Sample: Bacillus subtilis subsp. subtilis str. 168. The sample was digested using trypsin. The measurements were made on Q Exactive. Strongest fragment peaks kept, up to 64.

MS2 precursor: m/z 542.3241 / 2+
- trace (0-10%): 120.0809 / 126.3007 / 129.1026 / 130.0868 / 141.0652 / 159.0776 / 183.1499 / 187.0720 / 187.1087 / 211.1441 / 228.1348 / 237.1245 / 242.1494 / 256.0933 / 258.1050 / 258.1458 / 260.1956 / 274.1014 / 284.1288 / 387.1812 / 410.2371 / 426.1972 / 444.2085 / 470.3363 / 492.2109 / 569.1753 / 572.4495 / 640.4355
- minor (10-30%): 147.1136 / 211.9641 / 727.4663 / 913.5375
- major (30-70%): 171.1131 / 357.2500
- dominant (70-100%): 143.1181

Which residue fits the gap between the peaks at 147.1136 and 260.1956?
Observed difference: 113.0820. Matching residue: leucine or isoleucine (L/I). Residue mass: 113.0841.

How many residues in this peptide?
The peptide is 11 residues long.

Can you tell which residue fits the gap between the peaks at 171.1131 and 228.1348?
Measured gap 57.0217 versus residue mass 57.0215: a match to glycine (G).

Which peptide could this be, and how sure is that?
AVGESVAIPLK - 99%

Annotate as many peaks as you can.
129.1026	y1-H2O
130.0868	y1-NH3
143.1181	a2
147.1136	y1
159.0776	int GE-CO
171.1131	b2
183.1499	int IP-CO
187.0720	int GE
187.1087	int SV
211.1441	int IP
228.1348	b3
256.0933	int GES-H2O
258.1458	int SVA
260.1956	y2
274.1014	int GES
357.2500	y3
426.1972	b5-H2O
444.2085	b5
470.3363	y4
640.4355	y6
727.4663	y7
913.5375	y9

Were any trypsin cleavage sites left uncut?
None.

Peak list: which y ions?
y1, y2, y3, y4, y6, y7 and y9.

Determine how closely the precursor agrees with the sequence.
Against the calculated m/z of 542.3241, the error is +0.1 ppm.